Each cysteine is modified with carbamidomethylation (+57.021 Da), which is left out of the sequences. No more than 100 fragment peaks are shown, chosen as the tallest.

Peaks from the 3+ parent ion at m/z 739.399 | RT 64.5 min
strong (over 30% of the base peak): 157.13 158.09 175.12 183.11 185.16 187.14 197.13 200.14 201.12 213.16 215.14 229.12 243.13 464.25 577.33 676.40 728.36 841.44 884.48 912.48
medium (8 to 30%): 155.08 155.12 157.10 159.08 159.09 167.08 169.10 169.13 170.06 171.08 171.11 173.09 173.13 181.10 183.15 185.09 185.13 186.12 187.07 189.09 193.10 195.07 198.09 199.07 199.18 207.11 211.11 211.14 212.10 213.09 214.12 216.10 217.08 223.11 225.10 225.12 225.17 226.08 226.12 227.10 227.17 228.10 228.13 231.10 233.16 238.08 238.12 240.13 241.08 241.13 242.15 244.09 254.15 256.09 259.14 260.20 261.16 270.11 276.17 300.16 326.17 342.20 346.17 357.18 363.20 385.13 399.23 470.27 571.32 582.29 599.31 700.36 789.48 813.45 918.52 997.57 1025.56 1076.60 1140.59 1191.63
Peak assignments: y1 at 175.12 | y2 at 276.17 | y3 at 363.20 | y4 at 464.25 | y5 at 577.33 | y6 at 676.40 | y7 at 789.48 | y8 at 918.52 | y10 at 1076.60 | y11 at 1191.63 | b3 at 399.23 | b4 at 470.27 | b5 at 599.31 | b5(2+) at 300.16 | b6 at 728.36 | b7 at 841.44 | b8 at 912.48 | b9 at 1025.56 | b10 at 1140.59 | y1-NH3 at 158.09 | y2-NH3 at 259.14 | y3-NH3 at 346.17 | b5-NH3 at 582.29 | a5 at 571.32 | a6 at 700.36 | a7 at 813.45 | a8 at 884.48 | a9 at 997.57 | int. EIV at 342.20 | int. ALDG at 357.18
Peptide call: RIEAEELALDGTEIVITSTR - confident
Elemental formula: C94H162N26O35
Share of listed intensity explained: 38%
Bonds covered: 16 of 19
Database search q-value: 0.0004
Stretches of unproven order: R1-E3, G11-T12

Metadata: The digesting enzyme was trypsin. MS/MS fragmentation: HCD.